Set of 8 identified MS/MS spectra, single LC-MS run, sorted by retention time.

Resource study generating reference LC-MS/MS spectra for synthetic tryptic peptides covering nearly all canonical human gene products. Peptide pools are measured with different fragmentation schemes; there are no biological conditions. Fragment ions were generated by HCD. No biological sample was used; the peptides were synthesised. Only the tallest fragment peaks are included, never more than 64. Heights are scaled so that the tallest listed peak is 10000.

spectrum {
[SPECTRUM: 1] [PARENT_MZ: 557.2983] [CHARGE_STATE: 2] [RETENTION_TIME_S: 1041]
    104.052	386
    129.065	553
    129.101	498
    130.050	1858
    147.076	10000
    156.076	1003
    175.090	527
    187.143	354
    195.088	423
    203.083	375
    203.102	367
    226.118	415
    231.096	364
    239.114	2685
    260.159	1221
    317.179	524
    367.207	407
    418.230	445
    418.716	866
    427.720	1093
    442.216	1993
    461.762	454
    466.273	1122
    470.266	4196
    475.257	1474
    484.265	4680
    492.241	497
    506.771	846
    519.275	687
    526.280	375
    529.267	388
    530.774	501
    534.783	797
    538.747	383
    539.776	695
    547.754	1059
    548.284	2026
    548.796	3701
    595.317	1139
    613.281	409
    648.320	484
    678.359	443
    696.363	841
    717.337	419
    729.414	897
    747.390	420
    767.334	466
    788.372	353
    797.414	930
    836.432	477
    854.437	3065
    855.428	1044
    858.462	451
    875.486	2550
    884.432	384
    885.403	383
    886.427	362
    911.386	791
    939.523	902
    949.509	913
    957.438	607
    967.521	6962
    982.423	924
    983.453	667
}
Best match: THKVETTGIQ
Reliability: 0.99
Other contenders: none
Mods: none; Bonds covered: 9 of 9
Ion assignments: y1+ 147.076, y2+ 260.159, y3+ 317.179, y4+ 418.230, y5+ 519.275, y6+ 648.320, y7+ 747.390, y8+ 875.486, y9++ 506.771, b2+ 239.114, b3+ 367.207, b4+ 466.273, b5+ 595.317, b6+ 696.363, b7+ 797.414, b8+ 854.437, b8++ 427.720, b9+ 967.521, b9++ 484.265, y1-H2O+ 129.065, y1-NH3+ 130.050, y8-NH3+ 858.462, b6-H2O+ 678.359, b8-H2O+ 836.432, b8-H2O++ 418.716, b9-H2O+ 949.509, b9-H2O++ 475.257, a9+ 939.523, p-H2O++ 548.284, p-NH3++ 548.796, int(TT) 203.102, int(ET) 231.096

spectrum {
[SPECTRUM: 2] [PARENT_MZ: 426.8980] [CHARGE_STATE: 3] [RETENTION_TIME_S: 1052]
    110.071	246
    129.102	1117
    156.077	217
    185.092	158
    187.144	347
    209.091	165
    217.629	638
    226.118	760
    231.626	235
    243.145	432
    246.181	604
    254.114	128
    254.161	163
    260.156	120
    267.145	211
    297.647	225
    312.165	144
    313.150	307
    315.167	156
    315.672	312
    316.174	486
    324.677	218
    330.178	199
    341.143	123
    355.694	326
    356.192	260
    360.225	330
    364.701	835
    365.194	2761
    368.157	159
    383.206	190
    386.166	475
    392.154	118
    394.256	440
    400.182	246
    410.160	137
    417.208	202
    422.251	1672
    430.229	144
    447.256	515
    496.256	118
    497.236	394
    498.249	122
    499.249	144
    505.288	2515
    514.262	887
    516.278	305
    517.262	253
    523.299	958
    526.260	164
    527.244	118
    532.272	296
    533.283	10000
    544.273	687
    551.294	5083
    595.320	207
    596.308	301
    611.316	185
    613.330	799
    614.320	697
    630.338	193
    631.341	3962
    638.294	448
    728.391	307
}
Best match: EPRPAPPSSNKV
Reliability: 0.99
Other contenders: none
Mods: none; Bonds covered: 6 of 11
Ion assignments: y2+ 246.181, y3+ 360.225, y4+ 447.256, y6+ 631.341, y6++ 316.174, y7+ 728.391, y7++ 364.701, b3+ 383.206, b5+ 551.294, b6++ 324.677, b10++ 517.262, y4-NH3+ 430.229, y5-H2O+ 516.278, y6-H2O+ 613.330, y6-NH3+ 614.320, y7-H2O++ 355.694, y7-NH3++ 356.192, b2-H2O+ 209.091, b3-H2O+ 365.194, b4-H2O++ 231.626, b5-H2O+ 533.283, b5-H2O++ 267.145, b6-H2O+ 630.338, b6-H2O++ 315.672, a5+ 523.299, int(PS) 185.092, int(NK) 243.145, int(PR) 254.161, int(SNK-H2O) 312.165, int(SNK) 330.178, int(PSSN) 386.166, int(SSNK) 417.208, int(PRPA) 422.251, int(PSSNK) 514.262, int(PPSSNK) 611.316

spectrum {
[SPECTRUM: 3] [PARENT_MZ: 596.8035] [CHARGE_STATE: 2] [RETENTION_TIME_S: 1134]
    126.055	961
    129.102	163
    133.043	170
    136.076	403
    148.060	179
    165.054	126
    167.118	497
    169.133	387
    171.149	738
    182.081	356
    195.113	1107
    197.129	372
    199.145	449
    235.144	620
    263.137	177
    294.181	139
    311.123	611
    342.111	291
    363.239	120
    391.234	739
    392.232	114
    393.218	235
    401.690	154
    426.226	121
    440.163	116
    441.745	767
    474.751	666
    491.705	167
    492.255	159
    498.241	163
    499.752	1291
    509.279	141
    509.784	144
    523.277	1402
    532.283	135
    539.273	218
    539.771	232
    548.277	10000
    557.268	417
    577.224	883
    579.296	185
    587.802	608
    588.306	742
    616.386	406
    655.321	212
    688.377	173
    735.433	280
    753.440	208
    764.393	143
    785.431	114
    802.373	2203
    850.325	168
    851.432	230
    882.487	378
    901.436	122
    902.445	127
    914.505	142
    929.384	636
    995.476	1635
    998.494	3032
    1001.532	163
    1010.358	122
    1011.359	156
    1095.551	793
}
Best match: PPPVPKHEYE
Reliability: 0.99
Other contenders: none
Mods: none; Bonds covered: 8 of 9
Ion assignments: y1+ 148.060, y2+ 311.123, y3+ 440.163, y4+ 577.224, y6+ 802.373, y6++ 401.690, y7+ 901.436, y8+ 998.494, y8++ 499.752, y9+ 1095.551, y9++ 548.277, b2+ 195.113, b4+ 391.234, b6+ 616.386, b7+ 753.440, b8+ 882.487, b8++ 441.745, b9++ 523.277, y9-H2O++ 539.273, b7-H2O+ 735.433, a2+ 167.118, a4+ 363.239, p-H2O++ 587.802, int(PV-CO) 169.133, int(PV) 197.129, int(PPV) 294.181, int(PKHE) 492.255, int(PKHEY) 655.321, int(PVPKHE) 688.377, immonium Y 136.076, y9-H2O++ M+1 539.771, p-H2O++ M+1 588.306, y7+ M+1 902.445

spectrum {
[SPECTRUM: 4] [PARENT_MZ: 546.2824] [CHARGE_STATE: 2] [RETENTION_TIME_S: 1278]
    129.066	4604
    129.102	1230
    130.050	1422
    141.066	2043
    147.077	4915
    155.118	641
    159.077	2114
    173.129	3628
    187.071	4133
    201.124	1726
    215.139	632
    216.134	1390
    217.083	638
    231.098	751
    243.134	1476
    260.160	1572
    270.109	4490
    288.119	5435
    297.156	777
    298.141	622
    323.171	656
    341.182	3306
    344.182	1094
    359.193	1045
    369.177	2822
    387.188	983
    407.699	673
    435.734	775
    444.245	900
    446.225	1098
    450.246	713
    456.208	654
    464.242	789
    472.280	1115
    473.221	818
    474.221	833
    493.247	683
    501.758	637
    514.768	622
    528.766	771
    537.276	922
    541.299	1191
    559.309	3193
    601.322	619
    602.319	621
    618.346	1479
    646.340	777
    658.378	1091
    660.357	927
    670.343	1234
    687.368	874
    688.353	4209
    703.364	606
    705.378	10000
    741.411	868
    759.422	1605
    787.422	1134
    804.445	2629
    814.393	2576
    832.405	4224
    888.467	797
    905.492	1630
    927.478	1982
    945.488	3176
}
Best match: ADTVSKTELQ
Reliability: 0.99
Other contenders: none
Mods: none; Bonds covered: 8 of 9
Ion assignments: y1+ 147.077, y2+ 260.160, y5+ 618.346, y6+ 705.378, y7+ 804.445, y8+ 905.492, b2+ 187.071, b3+ 288.119, b4+ 387.188, b5+ 474.221, b6+ 602.319, b7+ 703.364, b8+ 832.405, b9+ 945.488, y1-H2O+ 129.066, y1-NH3+ 130.050, y2-NH3+ 243.134, y4-NH3+ 473.221, y5-NH3+ 601.322, y6-H2O+ 687.368, y6-NH3+ 688.353, y7-NH3+ 787.422, y8-NH3+ 888.467, y8-H2O++ 444.245, y9-H2O++ 501.758, b3-H2O+ 270.109, b4-H2O+ 369.177, b5-H2O+ 456.208, b8-H2O+ 814.393, b8-H2O++ 407.699, b9-H2O+ 927.478, b9-H2O++ 464.242, a2+ 159.077, a4+ 359.193, a5+ 446.225, p-H2O++ 537.276, int(TV-CO) 173.129, int(TV) 201.124, int(SK) 216.134, int(DT) 217.083, int(TE) 231.098, int(TEL) 344.182, int(KTEL) 472.280

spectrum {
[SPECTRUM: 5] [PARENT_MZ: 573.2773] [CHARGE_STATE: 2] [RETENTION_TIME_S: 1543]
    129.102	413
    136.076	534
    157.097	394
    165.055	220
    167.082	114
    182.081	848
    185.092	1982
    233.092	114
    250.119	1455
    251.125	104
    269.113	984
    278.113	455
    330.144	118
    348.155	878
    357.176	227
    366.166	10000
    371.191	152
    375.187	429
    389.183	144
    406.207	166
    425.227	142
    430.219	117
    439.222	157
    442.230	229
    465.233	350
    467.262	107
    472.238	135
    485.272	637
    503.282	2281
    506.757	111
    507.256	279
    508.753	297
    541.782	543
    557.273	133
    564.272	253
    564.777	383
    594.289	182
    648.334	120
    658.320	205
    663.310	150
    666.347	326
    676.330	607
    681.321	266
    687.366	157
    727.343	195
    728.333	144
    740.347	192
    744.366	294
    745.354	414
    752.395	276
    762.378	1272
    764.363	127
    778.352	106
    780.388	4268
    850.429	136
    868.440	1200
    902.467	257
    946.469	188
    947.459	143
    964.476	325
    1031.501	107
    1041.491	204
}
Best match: NYKTSSVPSY
Reliability: 0.99
Other contenders: none
Mods: none; Bonds covered: 9 of 9
Ion assignments: y1+ 182.081, y2+ 269.113, y3+ 366.166, y4+ 465.233, y7+ 740.347, y8+ 868.440, y9+ 1031.501, b2+ 278.113, b3+ 406.207, b4+ 507.256, b5+ 594.289, b6+ 681.321, b7+ 780.388, b8++ 439.222, b9+ 964.476, y3-H2O+ 348.155, y8-H2O+ 850.429, b3-NH3+ 389.183, b6-H2O+ 663.310, b7-H2O+ 762.378, b8-H2O++ 430.219, b9-H2O+ 946.469, a2+ 250.119, a7+ 752.395, p-H2O++ 564.272, int(PS-CO) 157.097, int(PS-H2O) 167.082, int(PS) 185.092, int(SSVP) 371.191, int(TSSV) 375.187, immonium Y 136.076

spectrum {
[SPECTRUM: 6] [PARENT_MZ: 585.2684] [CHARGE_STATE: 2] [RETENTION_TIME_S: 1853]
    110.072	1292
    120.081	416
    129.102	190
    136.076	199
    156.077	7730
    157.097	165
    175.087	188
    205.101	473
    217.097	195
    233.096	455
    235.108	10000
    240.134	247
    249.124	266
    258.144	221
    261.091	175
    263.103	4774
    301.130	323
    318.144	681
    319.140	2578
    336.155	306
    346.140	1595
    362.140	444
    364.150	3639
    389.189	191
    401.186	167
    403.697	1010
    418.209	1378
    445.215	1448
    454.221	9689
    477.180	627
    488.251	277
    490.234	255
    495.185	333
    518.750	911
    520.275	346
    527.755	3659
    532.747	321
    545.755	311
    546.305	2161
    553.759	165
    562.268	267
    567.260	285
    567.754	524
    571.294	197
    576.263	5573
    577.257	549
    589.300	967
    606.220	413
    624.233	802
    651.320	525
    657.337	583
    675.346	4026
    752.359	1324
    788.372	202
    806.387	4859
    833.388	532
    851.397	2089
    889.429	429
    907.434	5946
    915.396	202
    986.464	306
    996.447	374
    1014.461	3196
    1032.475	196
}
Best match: DFTMEKVYH
Reliability: 0.99
Other contenders: none
Mods: none; Bonds covered: 8 of 8
Ion assignments: y1+ 156.077, y2+ 319.140, y3+ 418.209, y4+ 546.305, y5+ 675.346, y6+ 806.387, y6++ 403.697, y7+ 907.434, y7++ 454.221, y8++ 527.755, b2+ 263.103, b3+ 364.150, b5+ 624.233, b7+ 851.397, b8+ 1014.461, y2-H2O+ 301.130, y5-H2O+ 657.337, y6-H2O+ 788.372, y7-H2O+ 889.429, y7-H2O++ 445.215, y8-H2O++ 518.750, b3-H2O+ 346.140, b4-H2O+ 477.180, b5-H2O+ 606.220, b7-H2O+ 833.388, b8-H2O+ 996.447, a2+ 235.108, a3+ 336.155, a8+ 986.464, p-H2O++ 576.263, int(TM-CO) 205.101, int(TM) 233.096, int(EK-H2O) 240.134, int(FT) 249.124, int(EK) 258.144, int(ME) 261.091, int(TME) 362.140, int(MEKV) 488.251, int(TMEK) 490.234, int(EKVY) 520.275, immonium H 110.072, immonium F 120.081, immonium Y 136.076

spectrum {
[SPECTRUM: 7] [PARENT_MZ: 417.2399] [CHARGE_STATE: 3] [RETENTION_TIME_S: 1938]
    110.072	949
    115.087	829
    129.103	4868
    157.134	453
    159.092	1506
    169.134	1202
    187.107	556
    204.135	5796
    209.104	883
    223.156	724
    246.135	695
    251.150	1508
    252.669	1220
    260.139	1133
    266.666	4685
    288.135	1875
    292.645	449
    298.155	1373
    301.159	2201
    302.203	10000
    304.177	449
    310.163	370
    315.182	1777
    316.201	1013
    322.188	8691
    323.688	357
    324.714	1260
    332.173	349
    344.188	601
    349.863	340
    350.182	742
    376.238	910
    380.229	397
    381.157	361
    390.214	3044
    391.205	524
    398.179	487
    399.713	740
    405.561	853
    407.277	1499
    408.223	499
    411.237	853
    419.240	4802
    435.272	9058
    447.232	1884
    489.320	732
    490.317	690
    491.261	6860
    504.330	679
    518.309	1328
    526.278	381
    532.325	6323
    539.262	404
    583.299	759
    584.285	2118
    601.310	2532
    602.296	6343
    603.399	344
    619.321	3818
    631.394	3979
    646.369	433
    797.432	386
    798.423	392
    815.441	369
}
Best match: LAHIPVQTWKG
Reliability: 0.99
Other contenders: none
Mods: none; Bonds covered: 7 of 10
Ion assignments: y2+ 204.135, y3+ 390.214, y4+ 491.261, y4++ 246.135, y5+ 619.321, y5++ 310.163, y7+ 815.441, y7++ 408.223, b3+ 322.188, b4+ 435.272, b5+ 532.325, b5++ 266.666, b6+ 631.394, b6++ 316.201, b7++ 380.229, y2-NH3+ 187.107, y5-H2O+ 601.310, y5-NH3+ 602.296, y5-H2O++ 301.159, y7-H2O+ 797.432, y7-NH3+ 798.423, y7-NH3++ 399.713, b3-H2O+ 304.177, a2+ 157.134, a4+ 407.277, a5+ 504.330, a6+ 603.399, p-H2O+++ 411.237, int(AH) 209.104, int(HI-CO) 223.156, int(HI) 251.150, int(TW-CO) 260.139, int(TW) 288.135, int(WK) 315.182, int(AHIP) 419.240, immonium H 110.072, immonium W 159.092

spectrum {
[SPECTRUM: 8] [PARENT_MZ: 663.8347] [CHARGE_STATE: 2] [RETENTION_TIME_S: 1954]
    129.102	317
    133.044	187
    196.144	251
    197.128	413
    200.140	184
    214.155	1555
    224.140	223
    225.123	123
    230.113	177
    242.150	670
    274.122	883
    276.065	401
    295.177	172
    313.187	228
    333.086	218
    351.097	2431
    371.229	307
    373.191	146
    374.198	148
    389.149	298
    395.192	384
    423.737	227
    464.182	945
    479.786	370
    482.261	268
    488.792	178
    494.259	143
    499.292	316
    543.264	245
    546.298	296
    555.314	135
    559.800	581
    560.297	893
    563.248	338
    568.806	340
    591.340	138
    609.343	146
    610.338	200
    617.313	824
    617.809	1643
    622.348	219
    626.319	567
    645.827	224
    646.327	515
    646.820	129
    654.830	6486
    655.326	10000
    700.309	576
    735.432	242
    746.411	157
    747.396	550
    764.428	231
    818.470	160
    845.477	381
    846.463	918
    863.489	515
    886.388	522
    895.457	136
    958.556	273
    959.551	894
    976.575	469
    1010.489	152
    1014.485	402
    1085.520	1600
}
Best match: QIAKWHVLC(+57.02)DG
Reliability: 0.99
Other contenders: none
Mods: carbamidomethylation on C9; Bonds covered: 9 of 10
Ion assignments: y3+ 351.097, y4+ 464.182, y5+ 563.248, y6+ 700.309, y7+ 886.388, y8+ 1014.485, y9+ 1085.520, y9++ 543.264, b2+ 242.150, b3+ 313.187, b6+ 764.428, b7+ 863.489, b8+ 976.575, b8++ 488.792, b9++ 568.806, b10++ 626.319, y3-H2O+ 333.086, b2-H2O+ 224.140, b2-NH3+ 225.123, b3-H2O+ 295.177, b5-NH3+ 610.338, b6-H2O+ 746.411, b6-NH3+ 747.396, b6-NH3++ 374.198, b7-H2O+ 845.477, b7-NH3+ 846.463, b7-NH3++ 423.737, b8-H2O+ 958.556, b8-NH3+ 959.551, b8-H2O++ 479.786, b9-H2O++ 559.800, b9-NH3++ 560.297, b10-H2O++ 617.313, b10-NH3++ 617.809, a2+ 214.155, p-H2O++ 654.830, p-NH3++ 655.326, int(AK) 200.140, int(LC(+57.02)) 274.122, int(C(+57.02)D) 276.065, int(VLC(+57.02)) 373.191, int(LC(+57.02)D) 389.149, immonium C(cam) 133.044